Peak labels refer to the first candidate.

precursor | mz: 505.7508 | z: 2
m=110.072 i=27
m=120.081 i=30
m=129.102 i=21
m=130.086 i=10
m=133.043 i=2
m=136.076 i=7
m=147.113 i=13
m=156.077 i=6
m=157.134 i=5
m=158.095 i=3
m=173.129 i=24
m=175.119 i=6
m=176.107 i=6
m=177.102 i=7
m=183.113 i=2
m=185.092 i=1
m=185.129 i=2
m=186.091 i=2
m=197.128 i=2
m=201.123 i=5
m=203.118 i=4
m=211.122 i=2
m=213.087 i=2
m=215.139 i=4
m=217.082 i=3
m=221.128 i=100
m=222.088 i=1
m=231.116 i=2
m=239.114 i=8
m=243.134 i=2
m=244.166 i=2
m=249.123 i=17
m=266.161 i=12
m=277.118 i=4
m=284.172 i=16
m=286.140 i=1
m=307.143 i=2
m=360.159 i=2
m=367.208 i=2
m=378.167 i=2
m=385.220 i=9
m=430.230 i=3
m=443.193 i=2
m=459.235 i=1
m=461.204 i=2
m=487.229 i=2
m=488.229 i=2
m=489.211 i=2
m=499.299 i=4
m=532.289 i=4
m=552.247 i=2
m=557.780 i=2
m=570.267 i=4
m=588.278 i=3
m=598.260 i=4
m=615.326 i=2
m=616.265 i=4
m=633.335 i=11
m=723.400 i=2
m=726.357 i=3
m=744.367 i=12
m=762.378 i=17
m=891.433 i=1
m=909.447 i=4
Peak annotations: immonium H (110.072); immonium F (120.081); y1-H2O (129.102); y1-NH3 (130.086); y1 (147.113); a2 (221.128); b2-H2O (231.116); int TH (239.114); b2 (249.123); y2-H2O (266.161); int FE (277.118); y2 (284.172); b3-H2O (360.159); y3-H2O (367.208); b3 (378.167); y3 (385.220); b4-H2O (461.204); int TFTH (487.229); y4 (532.289); y5-H2O (615.326); y5 (633.335); y6-H2O (744.367); y6 (762.378); y7-H2O (891.433); y7 (909.447)
Leading candidate: TFETFTHK
ID confidence: very high
Chemical formula: C47H67N11O14; Calculated mass: 1009.4869 Da; Matched intensity: 70%; Cleavages seen: 7 of 7

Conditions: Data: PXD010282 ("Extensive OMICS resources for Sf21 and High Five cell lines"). The study's record names Spodoptera frugiperda and Trichoplusia ni. Sample conditions: strain: Sf21; material: cells; extract: tryptic peptides, high pH reversed-phase prefractionated; method: MaxQuant Andromeda peak list, HCD FTMS. For digestion, trypsin was used. Fragments with a clear isotope pattern were recalculated as singly charged ions.